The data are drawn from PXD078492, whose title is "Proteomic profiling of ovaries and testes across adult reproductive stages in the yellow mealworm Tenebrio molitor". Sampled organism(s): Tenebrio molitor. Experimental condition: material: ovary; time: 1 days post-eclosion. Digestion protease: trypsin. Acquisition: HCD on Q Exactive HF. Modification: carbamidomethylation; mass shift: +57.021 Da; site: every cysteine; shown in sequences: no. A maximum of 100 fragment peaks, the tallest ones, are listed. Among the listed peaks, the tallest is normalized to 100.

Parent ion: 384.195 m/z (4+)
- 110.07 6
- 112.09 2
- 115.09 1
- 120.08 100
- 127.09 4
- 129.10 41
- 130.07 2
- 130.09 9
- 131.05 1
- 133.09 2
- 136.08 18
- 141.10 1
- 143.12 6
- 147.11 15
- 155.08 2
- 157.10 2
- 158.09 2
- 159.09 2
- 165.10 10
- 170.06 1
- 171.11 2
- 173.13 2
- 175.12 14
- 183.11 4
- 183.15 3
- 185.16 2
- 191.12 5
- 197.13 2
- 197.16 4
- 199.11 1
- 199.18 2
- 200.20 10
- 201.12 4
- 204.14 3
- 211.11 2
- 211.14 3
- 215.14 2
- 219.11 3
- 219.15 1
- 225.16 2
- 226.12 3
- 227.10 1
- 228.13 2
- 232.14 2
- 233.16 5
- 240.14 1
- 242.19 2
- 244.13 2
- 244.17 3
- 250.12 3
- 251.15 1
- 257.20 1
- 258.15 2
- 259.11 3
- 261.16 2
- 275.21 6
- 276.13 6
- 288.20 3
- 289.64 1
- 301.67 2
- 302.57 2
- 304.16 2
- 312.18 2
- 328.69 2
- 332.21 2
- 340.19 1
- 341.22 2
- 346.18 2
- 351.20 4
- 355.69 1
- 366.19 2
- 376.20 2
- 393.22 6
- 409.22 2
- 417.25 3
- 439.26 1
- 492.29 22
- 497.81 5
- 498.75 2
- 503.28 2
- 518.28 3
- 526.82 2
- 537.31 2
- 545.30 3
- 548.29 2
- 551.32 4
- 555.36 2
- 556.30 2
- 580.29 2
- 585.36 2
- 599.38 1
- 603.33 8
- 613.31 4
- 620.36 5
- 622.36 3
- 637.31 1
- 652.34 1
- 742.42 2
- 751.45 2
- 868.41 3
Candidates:
1) FLNYKDTDFDKK | 99%
Mods: none | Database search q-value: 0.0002 | Precursor neutral mass: 1532.751 Da | Residues whose order the peaks leave open: F1-L2, D6-T7, F9-D10
What each peak is:
ion	m/z
immonium F	120.08
y1-H2O	129.10
y1-NH3	130.09
immonium Y	136.08
y1	147.11
a2	233.16
y2-H2O	257.20
b2	261.16
y2	275.21
y8++	498.75
y4	537.31
y9++	580.29
y10++	637.31
y5	652.34
y7	868.41